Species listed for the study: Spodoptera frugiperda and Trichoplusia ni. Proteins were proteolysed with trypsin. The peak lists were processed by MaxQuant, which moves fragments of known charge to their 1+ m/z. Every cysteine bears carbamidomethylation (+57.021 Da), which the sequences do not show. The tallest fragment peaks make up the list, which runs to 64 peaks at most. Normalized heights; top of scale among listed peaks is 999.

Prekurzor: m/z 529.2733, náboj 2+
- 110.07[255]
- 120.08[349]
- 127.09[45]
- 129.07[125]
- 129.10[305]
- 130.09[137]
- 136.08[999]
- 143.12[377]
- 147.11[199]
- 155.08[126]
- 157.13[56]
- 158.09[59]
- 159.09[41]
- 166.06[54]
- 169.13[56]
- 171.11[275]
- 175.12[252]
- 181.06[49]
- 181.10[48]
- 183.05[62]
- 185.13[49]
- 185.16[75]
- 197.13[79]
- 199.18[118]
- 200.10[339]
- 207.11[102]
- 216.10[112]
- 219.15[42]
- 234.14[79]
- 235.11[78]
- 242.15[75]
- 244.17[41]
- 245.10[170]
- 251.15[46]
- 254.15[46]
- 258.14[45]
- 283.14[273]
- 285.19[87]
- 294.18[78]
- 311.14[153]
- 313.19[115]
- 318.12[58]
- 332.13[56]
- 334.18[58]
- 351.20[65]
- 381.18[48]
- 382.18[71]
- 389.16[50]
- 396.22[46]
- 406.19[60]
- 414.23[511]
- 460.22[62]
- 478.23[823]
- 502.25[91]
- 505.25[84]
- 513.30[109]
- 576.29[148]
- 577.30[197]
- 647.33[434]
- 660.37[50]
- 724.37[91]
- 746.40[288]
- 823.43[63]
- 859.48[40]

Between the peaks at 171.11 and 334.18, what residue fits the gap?
A residue mass of 163.06, that of tyrosine (Y), matches the observed gap of 163.07.

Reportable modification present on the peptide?
Yes. Present: oxidation on M7.

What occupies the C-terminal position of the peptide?
Residue: lysine (K).

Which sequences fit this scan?
VAYFVPM(+15.99)SK
Match confidence: 99%

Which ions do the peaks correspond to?
imm. F 120.08
y1-H2O 129.10
y1-NH3 130.09
imm. Y 136.08
a2 143.12
y1 147.11
b2 171.11
y2 234.14
int(PM(+15.99)S) 332.13
b3 334.18
y3 381.18
int(AYF) 382.18
y4-CH4SO 414.23
y4-H2O 460.22
y4 478.23
y5-CH4SO 513.30
y5 577.30
y6-CH4SO 660.37
y6 724.37
y7-CH4SO 823.43

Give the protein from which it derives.
Tyrosine--tRNA ligase (LOC126913064, A0A2H1V1Y3, Spodoptera frugiperda), residues 47 to 55; number of other genes with the same peptide: 1.

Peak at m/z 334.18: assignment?
m/z 334.18 represents b3, namely the first 3 residues (VAY), charge 1+.

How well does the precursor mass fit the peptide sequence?
The theoretical value, m/z 529.2730, yields a relative error of +0.6 ppm.

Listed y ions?
y1, y2, y3, y4, y5 and y6.